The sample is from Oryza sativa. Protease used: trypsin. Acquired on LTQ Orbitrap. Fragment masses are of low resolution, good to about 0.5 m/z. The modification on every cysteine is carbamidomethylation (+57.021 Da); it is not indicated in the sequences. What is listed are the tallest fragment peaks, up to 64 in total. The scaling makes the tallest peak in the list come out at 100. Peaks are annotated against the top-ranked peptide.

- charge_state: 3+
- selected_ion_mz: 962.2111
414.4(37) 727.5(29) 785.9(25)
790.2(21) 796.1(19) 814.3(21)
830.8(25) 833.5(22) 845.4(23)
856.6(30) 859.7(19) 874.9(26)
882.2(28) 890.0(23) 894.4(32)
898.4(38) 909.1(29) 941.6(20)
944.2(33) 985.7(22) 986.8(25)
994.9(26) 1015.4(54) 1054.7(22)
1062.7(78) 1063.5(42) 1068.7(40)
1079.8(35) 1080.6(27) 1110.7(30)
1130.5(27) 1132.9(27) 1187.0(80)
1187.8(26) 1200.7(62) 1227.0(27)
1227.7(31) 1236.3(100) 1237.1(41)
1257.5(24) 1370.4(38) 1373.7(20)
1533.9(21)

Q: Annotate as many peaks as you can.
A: 414.4 is y4+, 727.5 is y7+, 856.6 is y8+, 1068.7 is y10+, 796.1 is y14++, 894.4 is y16++, 1062.7 is y19++, 1200.7 is y21++, 1257.5 is y22++, 898.4 is b7+, 909.1 is b15++, 1015.4 is b17++, 1079.8 is b18++, 1130.5 is b19++, 1187.0 is b20++, 1236.3 is b21++, 1533.9 is b13-H2O+, 845.4 is y15++ or b14++

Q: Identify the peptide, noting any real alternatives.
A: IEEIYLHSLPVKEHQIVETLVPGLK [high, 99%]

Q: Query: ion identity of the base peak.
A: At m/z 1236.3 the ion is b21++, which denotes the first 21 residues (IEEIYLHSLPVKEHQIVETLV), charge 2+.

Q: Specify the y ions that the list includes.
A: y4, y7, y8, y10, y14, y16, y19, y21 and y22.